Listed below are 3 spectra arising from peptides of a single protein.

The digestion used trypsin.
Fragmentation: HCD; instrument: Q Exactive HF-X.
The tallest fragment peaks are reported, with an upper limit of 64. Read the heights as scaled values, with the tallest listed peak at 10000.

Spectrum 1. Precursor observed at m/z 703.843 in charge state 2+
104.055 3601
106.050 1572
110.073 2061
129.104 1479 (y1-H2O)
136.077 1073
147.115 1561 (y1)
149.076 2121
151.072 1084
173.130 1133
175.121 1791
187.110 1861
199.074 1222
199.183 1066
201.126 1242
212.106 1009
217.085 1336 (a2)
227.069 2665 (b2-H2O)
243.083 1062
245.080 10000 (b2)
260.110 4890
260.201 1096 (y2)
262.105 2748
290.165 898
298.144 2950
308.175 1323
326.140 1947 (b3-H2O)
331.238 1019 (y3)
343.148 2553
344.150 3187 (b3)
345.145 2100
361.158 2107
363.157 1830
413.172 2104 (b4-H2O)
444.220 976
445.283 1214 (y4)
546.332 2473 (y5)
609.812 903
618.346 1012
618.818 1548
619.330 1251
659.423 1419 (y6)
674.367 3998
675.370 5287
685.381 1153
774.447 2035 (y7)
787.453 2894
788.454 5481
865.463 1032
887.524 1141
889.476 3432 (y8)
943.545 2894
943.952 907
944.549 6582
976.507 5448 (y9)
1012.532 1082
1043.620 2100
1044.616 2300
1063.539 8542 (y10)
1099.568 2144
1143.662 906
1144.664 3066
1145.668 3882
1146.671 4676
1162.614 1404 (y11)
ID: EDVSSDDLTNALK (confident)

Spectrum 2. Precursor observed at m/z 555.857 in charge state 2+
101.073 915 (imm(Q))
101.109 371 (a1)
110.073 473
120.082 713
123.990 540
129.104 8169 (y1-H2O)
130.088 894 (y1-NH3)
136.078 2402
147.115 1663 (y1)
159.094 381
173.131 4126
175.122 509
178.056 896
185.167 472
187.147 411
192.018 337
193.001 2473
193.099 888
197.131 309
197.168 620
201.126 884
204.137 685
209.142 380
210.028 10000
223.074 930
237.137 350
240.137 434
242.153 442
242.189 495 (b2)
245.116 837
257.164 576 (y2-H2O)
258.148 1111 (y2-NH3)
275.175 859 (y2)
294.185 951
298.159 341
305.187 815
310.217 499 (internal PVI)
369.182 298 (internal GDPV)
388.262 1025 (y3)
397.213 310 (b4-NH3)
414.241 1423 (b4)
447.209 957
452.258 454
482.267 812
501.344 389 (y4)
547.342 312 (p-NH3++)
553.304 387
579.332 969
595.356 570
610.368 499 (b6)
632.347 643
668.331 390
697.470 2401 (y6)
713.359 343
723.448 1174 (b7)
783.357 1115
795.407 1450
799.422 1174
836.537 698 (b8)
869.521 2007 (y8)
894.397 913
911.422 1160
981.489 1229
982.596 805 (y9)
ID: KIGDPVIIQK (confident)
Likely interfering peptide: SLQDDTFTGK [z=2] - 201.126 -> b2 | 204.137 -> y2 | 305.187 -> y3 | 452.258 -> y4 | 553.304 -> y5 | 668.331 -> y6 | 911.422 -> y8

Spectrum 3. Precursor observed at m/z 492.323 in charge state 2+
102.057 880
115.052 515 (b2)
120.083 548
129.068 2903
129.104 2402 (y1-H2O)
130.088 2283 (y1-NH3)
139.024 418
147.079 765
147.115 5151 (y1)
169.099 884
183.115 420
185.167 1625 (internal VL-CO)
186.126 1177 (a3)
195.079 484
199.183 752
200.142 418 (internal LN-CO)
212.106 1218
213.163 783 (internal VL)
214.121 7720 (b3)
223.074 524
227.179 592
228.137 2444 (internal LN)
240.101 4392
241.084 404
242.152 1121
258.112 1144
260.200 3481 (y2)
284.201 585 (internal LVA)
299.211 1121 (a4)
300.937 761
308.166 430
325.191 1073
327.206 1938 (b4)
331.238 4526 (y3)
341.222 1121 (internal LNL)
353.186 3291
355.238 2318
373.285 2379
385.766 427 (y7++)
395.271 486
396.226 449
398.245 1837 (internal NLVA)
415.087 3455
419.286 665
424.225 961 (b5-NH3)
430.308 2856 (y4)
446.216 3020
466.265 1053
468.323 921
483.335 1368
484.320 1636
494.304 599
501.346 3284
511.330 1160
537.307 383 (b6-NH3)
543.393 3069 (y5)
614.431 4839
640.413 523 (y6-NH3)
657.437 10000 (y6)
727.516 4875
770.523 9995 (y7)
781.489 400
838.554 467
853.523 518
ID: GGVLNLVALK (confident)

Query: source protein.
3-dehydroquinate synthase (aroB, A0ABM9V1R4, Leuconostoc gasicomitatum).

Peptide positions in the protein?
EDVSSDDLTNALK (280-292), GGVLNLVALK (324-333), KIGDPVIIQK (334-343).

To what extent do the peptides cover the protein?
33 of 353 residues (9%).